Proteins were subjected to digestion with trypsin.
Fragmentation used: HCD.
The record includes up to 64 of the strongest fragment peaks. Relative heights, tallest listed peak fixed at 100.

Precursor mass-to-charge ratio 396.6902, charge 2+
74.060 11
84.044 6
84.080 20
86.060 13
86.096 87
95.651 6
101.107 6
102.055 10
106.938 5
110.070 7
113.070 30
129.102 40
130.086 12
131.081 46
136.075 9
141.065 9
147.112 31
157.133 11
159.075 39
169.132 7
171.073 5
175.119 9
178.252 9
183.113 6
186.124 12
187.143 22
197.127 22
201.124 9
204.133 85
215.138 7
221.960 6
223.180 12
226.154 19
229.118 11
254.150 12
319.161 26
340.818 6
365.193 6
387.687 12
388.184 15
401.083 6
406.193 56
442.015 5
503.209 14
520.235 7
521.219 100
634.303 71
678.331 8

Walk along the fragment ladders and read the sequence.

Neutral mass 791.366 Da (precursor m/z 396.6902, 2+).

With water plus a proton (19.018) as the starting point, the y ladder from the C-terminus reads:
y1 147.112: +128.094 = K
y2 204.133: +57.021 = G
y3 319.161: +115.028 = maybe D
y4 406.193: +87.032 = S
y5 521.219: +115.026 = D
y6 634.303: +113.084 = L/I
Going from the last y ion to the whole peptide (MH+): 158.07 = maybe A + S, or G + T; order not shown

Reading, N- to C-terminus: [158.07 Da]LDS[115.028 Da]GK (unresolved stretches are given as masses). L is written for L/I.

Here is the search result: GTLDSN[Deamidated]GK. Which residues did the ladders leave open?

The gap of 158.07 is GT, calculated 158.069.
The gap of 115.028 is N[Deamidated], calculated 115.027.
Its calculated mass is 791.366 Da, and the precursor gives 791.366.

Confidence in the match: very strong, 99%
Assignments:
* 147.112 = y1
* 204.133 = y2
* 319.161 = y3
* 406.193 = y4
* 521.219 = y5
* 634.303 = y6
* 159.075 = b2
* 129.102 = y1-H2O
* 130.086 = y1-NH3
* 186.124 = y2-H2O
* 388.184 = y4-H2O
* 503.209 = y5-H2O
* 141.065 = b2-H2O
* 254.150 = b3-H2O
* 131.081 = a2
* 387.687 = p-H2O(2+)
* 187.143 = internal-TL-CO
* 197.127 = internal-TL-H2O
* 201.124 = internal-LD-CO
* 215.138 = internal-TL
* 229.118 = internal-LD
* 74.060 = Imm-T
* 84.080 = Imm-K-NH3
* 86.096 = Imm-L/I
* 101.107 = Imm-K